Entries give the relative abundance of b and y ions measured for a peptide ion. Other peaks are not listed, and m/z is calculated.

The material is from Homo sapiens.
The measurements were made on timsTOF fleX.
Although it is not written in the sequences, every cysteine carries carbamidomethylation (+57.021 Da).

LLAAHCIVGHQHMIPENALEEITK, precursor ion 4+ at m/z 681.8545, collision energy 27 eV
[248.160,0.17] = y2
[361.245,0.39] = y3
[439.749,0.66] = b8^2
[459.251,0.44] = y8^2
[468.260,0.44] = b9^2
[490.287,0.32] = y4
[506.309,0.18] = b5
[523.772,0.57] = y9^2
[572.298,0.90] = y10^2
[619.330,0.69] = y5
[628.840,0.37] = y11^2
[666.339,0.64] = b6
[669.348,0.43] = b12^2
[732.414,0.41] = y6
[734.869,0.40] = b13^2
[779.423,0.07] = b7
[791.411,1.00] = b14^2
[803.451,0.29] = y7
[904.458,0.44] = b16^2
[917.494,0.60] = y8
[961.480,0.47] = b17^2
[973.494,0.40] = y17^2
[996.998,0.63] = b18^2
[1030.036,0.44] = y18^2
[1046.536,0.48] = y9
[1143.589,0.20] = y10
[1182.583,0.36] = b21^2

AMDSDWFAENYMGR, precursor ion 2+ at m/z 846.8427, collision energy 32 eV
[318.112,0.25] = b3
[363.181,0.38] = y3
[405.144,0.68] = b4
[520.171,0.96] = b5
[526.244,0.63] = y4
[640.287,0.73] = y5
[706.250,0.26] = b6
[769.330,0.75] = y6
[840.367,1.00] = y7
[853.319,0.87] = b7
[924.356,0.87] = b8
[987.435,0.61] = y8
[1053.398,0.11] = b9
[1167.441,0.32] = b10
[1173.515,0.56] = y9
[1288.542,0.46] = y10
[1330.505,0.60] = b11
[1375.574,0.60] = y11
[1461.545,0.54] = b12
[1490.600,0.22] = y12

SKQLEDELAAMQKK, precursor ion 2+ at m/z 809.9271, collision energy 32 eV
[344.193,1.00] = b3
[534.307,0.23] = y4
[605.344,0.25] = y5
[676.381,0.60] = y6
[701.346,0.64] = b6
[830.389,0.44] = b7
[1085.547,0.49] = b10
[1162.577,0.11] = y10
[1344.646,0.13] = b12

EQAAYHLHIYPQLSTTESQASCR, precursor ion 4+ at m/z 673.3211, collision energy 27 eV
[422.182,0.53] = y3
[469.703,0.78] = y8^2
[493.219,1.00] = y4
[532.270,0.66] = b9^2
[563.743,0.66] = y10^2
[621.277,0.37] = y5
[708.309,0.25] = y6
[726.357,0.70] = b12^2
[782.899,0.57] = b13^2
[938.400,0.65] = y8
[950.448,0.38] = b8
[1035.500,0.62] = b18^2
[1039.447,0.57] = y9
[1126.479,0.34] = y10
[1226.595,0.34] = b10

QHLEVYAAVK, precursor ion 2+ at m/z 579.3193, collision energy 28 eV
[266.125,1.00] = b2
[508.251,0.84] = b4
[650.387,0.27] = y6
[770.383,0.62] = b6
[779.430,0.72] = y7
[841.420,0.94] = b7
[892.514,0.49] = y8
[912.457,0.39] = b8
[1011.526,0.32] = b9
[1029.573,0.51] = y9

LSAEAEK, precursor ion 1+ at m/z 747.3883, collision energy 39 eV
[347.193,0.56] = y3
[401.203,0.57] = b4
[472.240,0.45] = b5
[476.235,0.43] = y4
[547.272,0.62] = y5
[601.283,1.00] = b6
[634.304,0.64] = y6

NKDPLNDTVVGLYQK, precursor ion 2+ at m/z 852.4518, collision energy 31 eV
[358.172,0.78] = b3
[438.235,0.46] = y3
[568.309,0.24] = b5
[608.340,0.22] = y5
[707.409,1.00] = y6
[797.379,0.61] = b7
[806.477,0.08] = y7
[898.427,0.30] = b8
[907.525,0.45] = y8
[1136.595,0.56] = y10
[1346.731,0.62] = y12
[1461.758,0.32] = y13

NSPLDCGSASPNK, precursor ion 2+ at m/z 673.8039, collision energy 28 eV
[412.219,0.76] = b4
[445.241,1.00] = y4
[820.362,0.85] = y8
[935.389,0.14] = y9
[1145.526,0.36] = y11